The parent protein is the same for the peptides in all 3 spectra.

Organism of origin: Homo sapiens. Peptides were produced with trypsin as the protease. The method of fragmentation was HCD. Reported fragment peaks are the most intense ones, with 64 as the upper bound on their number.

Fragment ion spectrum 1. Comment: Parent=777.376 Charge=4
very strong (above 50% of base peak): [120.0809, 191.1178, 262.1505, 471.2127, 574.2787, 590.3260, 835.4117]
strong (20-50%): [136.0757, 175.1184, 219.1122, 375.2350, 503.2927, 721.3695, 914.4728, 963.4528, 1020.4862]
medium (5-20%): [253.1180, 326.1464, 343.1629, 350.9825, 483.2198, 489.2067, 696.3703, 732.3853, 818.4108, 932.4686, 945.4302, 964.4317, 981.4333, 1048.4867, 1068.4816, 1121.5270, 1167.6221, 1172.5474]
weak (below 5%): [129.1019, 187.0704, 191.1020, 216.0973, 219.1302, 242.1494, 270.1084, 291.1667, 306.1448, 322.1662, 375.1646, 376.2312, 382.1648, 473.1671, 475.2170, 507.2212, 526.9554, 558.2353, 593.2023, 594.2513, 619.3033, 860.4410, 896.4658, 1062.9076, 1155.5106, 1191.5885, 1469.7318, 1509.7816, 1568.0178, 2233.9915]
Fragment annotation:
- y5, 590.3260
- y2, 262.1505
- a2, 191.1178
- y7, 835.4117
- imm(F), 120.0809
- y6, 721.3695
- y3, 375.2350
- y9, 1020.4862
- y1, 175.1184
- b9, 914.4728
- y4, 503.2927
- b2, 219.1122
- y8, 963.4528
- y10, 1121.5270
- b12, 1167.6221
- y20++, 1048.4867
- int. PGVND, 483.2198
- int. NDI, 343.1629
- int. QS, 216.0973
- b3, 306.1448
- b9-H2O, 896.4658
- int. IQ, 242.1494
- b15, 1509.7816
- b4-H2O, 375.1646
Peptide call: AFSSSVVHVPGVNDIQSSSSTGQNMSQISR
Estimated probability: 0.99

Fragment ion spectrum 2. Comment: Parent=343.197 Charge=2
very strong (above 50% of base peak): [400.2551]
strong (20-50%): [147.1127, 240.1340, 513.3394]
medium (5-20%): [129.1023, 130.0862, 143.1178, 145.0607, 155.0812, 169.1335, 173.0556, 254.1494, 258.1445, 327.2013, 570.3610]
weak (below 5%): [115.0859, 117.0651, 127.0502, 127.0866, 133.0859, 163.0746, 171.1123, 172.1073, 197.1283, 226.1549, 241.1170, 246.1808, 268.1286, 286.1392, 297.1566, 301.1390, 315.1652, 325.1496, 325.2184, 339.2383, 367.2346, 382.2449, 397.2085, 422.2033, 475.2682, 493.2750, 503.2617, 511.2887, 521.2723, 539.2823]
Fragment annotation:
- y4, 400.2551
- y5, 513.3394
- y1, 147.1127
- y6, 570.3610
- y1-NH3, 130.0862
- b2, 173.0556
- a2, 145.0607
- a3, 258.1445
- y1-H2O, 129.1023
- int. PV-CO, 169.1335
- int. GL-CO, 143.1178
- int. GP, 155.0812
- int. GPV, 254.1494
- b3-H2O, 268.1286
- y2, 246.1808
- int. GP-CO, 127.0866
- b6-H2O, 521.2723
- int. GL, 171.1123
- y4-H2O, 382.2449
- b5-H2O, 422.2033
- int. PV, 197.1283
- b3, 286.1392
- int. LGPV, 367.2346
- a6, 511.2887
- b4-H2O, 325.1496
- b6, 539.2823
Peptide call: N[+0.9840]GLGPVK
Estimated probability: 0.99

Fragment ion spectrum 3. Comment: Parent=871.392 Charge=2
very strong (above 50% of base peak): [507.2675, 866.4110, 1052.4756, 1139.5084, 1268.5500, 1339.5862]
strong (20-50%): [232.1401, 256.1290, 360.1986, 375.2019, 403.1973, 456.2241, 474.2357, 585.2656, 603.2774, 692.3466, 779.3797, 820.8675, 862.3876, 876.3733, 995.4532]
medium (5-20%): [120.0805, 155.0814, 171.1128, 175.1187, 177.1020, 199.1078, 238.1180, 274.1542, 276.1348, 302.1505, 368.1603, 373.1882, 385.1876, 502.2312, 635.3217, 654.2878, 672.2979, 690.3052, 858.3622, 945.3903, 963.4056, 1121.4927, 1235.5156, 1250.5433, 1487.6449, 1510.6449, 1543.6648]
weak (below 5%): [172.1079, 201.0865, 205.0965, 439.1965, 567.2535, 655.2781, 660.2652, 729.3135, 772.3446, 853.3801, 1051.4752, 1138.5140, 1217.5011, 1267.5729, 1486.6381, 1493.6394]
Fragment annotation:
- y11, 1139.5084
- y8, 866.4110
- y10, 1052.4756
- y13, 1339.5862
- y12, 1268.5500
- y4, 507.2675
- b5-H2O, 456.2241
- y7, 779.3797
- y2, 232.1401
- y6, 692.3466
- b4, 403.1973
- a4, 375.2019
- b6, 603.2774
- b5, 474.2357
- y3, 360.1986
- b6-H2O, 585.2656
- b3, 256.1290
- y16++, 820.8675
- precursor-H2O++, 862.3876
- y9, 995.4532
- b9, 876.3733
- b2, 199.1078
- int. PGF, 302.1505
- y15, 1543.6648
- b4-H2O, 385.1876
- b7, 690.3052
- int. PGFA, 373.1882
- int. PGFAE, 502.2312
- a2, 171.1128
- int. PG, 155.0814
- imm(F), 120.0805
- y5, 635.3217
- b3-H2O, 238.1180
- b9-H2O, 858.3622
- y1, 175.1187
- b10, 963.4056
- y12-H2O, 1250.5433
- b13, 1235.5156
- b10-H2O, 945.3903
- y11-H2O, 1121.4927
- int. GF-CO, 177.1020
- b15, 1510.6449
- b7-H2O, 672.2979
- int. QF, 276.1348
- b8-H2O, 729.3135
- b13-H2O, 1217.5011
- y15++, 772.3446
- int. AE, 201.0865
- int. GF, 205.0965
Peptide call: TPGFAESGQ[+0.9840]SSGQFQGR
Estimated probability: 0.99

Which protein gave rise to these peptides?
Aryl hydrocarbon receptor nuclear translocator 2 (ARNT2, Q9HBZ2).

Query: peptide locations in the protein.
NGLGPVK (265-271), AFSSSVVHVPGVNDIQSSSSTGQNMSQISR (536-565), TPGFAESGQSSGQFQGR (636-652).

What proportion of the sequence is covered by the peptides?
The peptides cover 54 of the 717 residues, i.e. 8%.